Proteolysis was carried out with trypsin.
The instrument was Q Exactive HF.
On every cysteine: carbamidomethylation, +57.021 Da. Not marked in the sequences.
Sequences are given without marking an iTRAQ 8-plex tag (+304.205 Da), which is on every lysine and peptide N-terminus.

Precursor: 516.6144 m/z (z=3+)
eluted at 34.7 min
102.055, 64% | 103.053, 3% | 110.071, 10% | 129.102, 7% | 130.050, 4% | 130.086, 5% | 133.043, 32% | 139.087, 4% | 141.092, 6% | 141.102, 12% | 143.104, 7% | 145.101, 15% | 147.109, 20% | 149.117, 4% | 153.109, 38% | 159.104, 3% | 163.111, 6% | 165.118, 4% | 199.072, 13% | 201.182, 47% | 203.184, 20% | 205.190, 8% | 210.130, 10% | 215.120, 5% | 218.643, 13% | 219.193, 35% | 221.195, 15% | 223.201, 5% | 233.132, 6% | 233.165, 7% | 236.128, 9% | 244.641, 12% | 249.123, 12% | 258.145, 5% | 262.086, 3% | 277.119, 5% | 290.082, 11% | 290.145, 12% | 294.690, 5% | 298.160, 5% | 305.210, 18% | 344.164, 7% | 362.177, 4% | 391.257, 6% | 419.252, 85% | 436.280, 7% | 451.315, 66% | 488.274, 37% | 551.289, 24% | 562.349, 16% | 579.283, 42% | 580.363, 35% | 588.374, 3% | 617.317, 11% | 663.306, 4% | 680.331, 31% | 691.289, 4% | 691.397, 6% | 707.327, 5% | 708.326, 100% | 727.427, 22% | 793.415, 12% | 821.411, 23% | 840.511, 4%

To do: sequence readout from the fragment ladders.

With a charge of 3+, the precursor at m/z 516.6144 amounts to 1546.821 Da as a neutral molecule.

y ladder as read from the C-terminus, with water plus a proton (19.018) as the base:
y1 451.315: +432.297 = K(+304.21)
y2 580.363: +129.048 = E
y3 727.427: +147.064 = F
y4 840.511: +113.084 = L/I
Intact peptide (MH+) less the final y ion: 707.32 = an unassigned stretch

Here is the b series, read from the N-terminus and starting from a proton (1.007):
b1 419.252: +418.245 = N with the terminal +304.21
b2 579.283: +160.031 = C(+57.02)
b3 708.326: +129.043 = E
b4 821.411: +113.085 = L/I
From the final b ion to the whole peptide (MH+ minus water): 708.41 = an unassigned stretch

Calculated mass 1546.827 Da; matched peptide NCELFEK. The ladders do not distinguish L from I.

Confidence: 0.99
Fragment ions:
* 708.326 = b3
* 419.252 = b1
* 451.315 = y1
* 102.055 = imm(E)
* 579.283 = b2
* 580.363 = y2
* 133.043 = imm(C(cam))
* 680.331 = a3
* 551.289 = a2
* 821.411 = b4
* 727.427 = y3
* 305.210 = tag ion
* 562.349 = y2-H2O
* 793.415 = a4
* 249.123 = int FE-CO
* 290.082 = int CE
* 391.257 = a1
* 277.119 = int FE
* 840.511 = y4
* 262.086 = int CE-CO